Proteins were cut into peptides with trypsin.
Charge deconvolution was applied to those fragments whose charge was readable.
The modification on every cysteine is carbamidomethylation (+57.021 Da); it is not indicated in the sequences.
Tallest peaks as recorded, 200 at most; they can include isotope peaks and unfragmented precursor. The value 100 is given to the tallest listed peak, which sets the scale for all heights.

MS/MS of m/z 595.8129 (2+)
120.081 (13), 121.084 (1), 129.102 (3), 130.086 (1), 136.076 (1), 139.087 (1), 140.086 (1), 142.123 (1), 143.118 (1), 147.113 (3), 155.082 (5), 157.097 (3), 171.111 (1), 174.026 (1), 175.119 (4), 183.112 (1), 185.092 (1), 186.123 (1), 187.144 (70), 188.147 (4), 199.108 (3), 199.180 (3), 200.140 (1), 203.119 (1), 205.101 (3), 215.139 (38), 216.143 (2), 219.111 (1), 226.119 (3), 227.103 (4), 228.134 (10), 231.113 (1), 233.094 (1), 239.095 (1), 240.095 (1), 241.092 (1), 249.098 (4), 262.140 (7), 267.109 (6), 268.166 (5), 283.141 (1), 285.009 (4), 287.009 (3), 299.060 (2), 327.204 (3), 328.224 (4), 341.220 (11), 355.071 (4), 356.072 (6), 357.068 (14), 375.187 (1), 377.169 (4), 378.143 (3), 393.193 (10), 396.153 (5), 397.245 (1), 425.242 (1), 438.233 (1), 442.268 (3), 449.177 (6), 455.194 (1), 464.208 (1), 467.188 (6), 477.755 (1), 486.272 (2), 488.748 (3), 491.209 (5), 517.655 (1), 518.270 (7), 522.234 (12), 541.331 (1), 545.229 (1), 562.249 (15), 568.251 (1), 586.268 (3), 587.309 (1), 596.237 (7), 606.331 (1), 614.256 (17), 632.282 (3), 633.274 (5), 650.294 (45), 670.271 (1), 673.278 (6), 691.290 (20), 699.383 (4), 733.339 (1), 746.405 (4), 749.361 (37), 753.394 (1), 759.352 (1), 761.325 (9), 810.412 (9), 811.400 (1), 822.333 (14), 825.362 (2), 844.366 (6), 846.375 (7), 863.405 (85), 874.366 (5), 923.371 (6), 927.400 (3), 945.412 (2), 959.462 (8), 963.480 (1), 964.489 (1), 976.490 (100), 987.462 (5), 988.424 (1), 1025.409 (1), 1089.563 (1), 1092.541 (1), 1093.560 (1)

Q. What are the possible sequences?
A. TLLNVQESMR
Confidence: secure, 99%

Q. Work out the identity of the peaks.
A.
- 175.119: y1
- 187.144: a2
- 188.147: a2 13C
- 200.140: internal LN-CO
- 215.139: b2
- 216.143: b2 13C
- 228.134: internal LN
- 327.204: internal LNV
- 328.224: b3
- 341.220: internal LLN
- 375.187: y6++
- 393.193: y3
- 425.242: b4-NH3
- 442.268: b4
- 488.748: y8++
- 522.234: y4
- 541.331: b5
- 632.282: y5-H2O
- 633.274: y5-NH3
- 650.294: y5
- 749.361: y6
- 846.375: y7-NH3
- 863.405: y7
- 959.462: y8-NH3
- 976.490: y8
- 1089.563: y9

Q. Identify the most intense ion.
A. The peak at m/z 976.490 comes from y8, that is, the last 8 residues (LNVQESMR), charge 1+.

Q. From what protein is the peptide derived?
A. Biogenesis of lysosome-related organelles complex 1 subunit 3 (LOC118278753, A0A9R0E6V0, Spodoptera frugiperda), residues 122 to 131; the same sequence is also encoded elsewhere (other genes: 2).

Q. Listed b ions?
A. b2, b3, b4 and b5.